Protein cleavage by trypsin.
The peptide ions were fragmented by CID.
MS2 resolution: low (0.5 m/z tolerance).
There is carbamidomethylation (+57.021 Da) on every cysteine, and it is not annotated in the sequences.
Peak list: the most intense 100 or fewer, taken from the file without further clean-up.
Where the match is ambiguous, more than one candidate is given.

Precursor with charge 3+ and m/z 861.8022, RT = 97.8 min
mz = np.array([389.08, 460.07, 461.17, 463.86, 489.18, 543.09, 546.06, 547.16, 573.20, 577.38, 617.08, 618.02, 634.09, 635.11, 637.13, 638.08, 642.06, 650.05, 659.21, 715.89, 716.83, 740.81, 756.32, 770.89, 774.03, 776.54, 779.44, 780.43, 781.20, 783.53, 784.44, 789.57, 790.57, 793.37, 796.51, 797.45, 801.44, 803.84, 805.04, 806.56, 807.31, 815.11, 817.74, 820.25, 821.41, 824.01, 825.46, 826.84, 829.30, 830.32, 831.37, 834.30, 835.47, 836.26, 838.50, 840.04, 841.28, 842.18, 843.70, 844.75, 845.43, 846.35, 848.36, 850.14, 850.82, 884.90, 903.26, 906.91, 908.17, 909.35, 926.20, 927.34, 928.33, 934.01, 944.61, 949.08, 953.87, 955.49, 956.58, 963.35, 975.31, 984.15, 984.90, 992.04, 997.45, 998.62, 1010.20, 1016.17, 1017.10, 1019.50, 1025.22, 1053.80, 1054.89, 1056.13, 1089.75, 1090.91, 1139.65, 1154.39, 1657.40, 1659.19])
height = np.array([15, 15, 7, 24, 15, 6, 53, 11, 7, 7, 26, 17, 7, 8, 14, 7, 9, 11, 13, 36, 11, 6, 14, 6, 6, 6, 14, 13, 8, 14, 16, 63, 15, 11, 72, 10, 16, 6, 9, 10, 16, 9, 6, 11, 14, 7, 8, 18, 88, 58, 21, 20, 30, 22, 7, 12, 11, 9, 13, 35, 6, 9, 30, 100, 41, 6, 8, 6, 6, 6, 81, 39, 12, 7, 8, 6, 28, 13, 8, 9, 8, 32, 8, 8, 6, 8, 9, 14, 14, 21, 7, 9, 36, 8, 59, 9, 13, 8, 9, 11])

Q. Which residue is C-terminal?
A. Arginine, written R.

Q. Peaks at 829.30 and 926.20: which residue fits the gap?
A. Here the gap is 96.90, a match for proline (P) with its residue mass of 97.05.

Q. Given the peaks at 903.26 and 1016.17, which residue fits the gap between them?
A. The gap amounts to 112.91; the matching residue is leucine or isoleucine (L/I) at residue mass 113.08.

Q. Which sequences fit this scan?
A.
1. TSIEDLDELSTLLQVPLVAGTVNR: 0.99

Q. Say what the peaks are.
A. 829.30 = y8, 926.20 = y9, 830.32 = y8 isotope, 546.06 = y5 or b5, 927.34 = y9 isotope, 715.89 = b13²⁺, 984.15 = b18²⁺, 953.87 = y18-H2O²⁺, 617.08 = y6, 1019.50 = y19²⁺ or b19²⁺, 784.44 = y15²⁺, 489.18 = y4, 1016.17 = b9, 659.21 = b6 or b12²⁺, 820.25 = b15-H2O²⁺, 963.35 = y18²⁺, 903.26 = b8, 577.38 = y11²⁺, 774.03 = b7, 740.81 = y14²⁺, 770.89 = b14-H2O²⁺

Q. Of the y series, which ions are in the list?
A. y4, y6, y8, y9, y11, y14, y15 and y18.

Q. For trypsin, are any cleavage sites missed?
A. Zero.

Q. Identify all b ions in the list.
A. b7, b8, b9, b13 and b18.